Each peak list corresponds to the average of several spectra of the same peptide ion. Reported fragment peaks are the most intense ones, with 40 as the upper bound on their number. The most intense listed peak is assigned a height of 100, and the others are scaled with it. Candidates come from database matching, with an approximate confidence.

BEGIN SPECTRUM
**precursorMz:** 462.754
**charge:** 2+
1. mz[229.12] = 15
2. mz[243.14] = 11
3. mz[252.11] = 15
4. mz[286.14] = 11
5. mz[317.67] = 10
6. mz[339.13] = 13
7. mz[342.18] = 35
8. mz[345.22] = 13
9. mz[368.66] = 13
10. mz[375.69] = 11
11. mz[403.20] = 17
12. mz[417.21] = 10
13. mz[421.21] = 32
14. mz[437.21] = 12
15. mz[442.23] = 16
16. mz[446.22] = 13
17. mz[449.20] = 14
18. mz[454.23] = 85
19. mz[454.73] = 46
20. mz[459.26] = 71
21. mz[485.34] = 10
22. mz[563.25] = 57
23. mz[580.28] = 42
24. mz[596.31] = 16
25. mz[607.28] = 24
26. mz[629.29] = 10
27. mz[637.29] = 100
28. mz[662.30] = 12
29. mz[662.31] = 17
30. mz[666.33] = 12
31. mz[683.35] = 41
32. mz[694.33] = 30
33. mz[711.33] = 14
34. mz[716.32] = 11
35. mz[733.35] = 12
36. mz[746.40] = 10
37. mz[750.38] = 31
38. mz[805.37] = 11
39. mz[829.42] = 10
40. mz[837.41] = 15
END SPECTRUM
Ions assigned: 229.12 y(2)-NH3; 252.11 int. HN; 339.13 int. SHN; 342.18 y(6)++; 345.22 y(3); 375.69 b(7)++; 442.23 y(4)-NH3; 449.20 b(4)-NH3; 454.23 p-NH3++; 454.73 p-NH3++ isotope; 459.26 y(4); 563.25 b(5)-NH3; 580.28 b(5); 596.31 y(5); 662.31 b(6)-NH3; 666.33 y(6)-NH3; 683.35 y(6); 733.35 b(7)-NH3; 750.38 b(7)
Assignment: QISHNVAR (99%)
Modifications: none
Explained intensity: 59%
Backbone bonds with an ion: 5 of 7

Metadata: This sample is of Zea mays origin. Fragmentation | CID.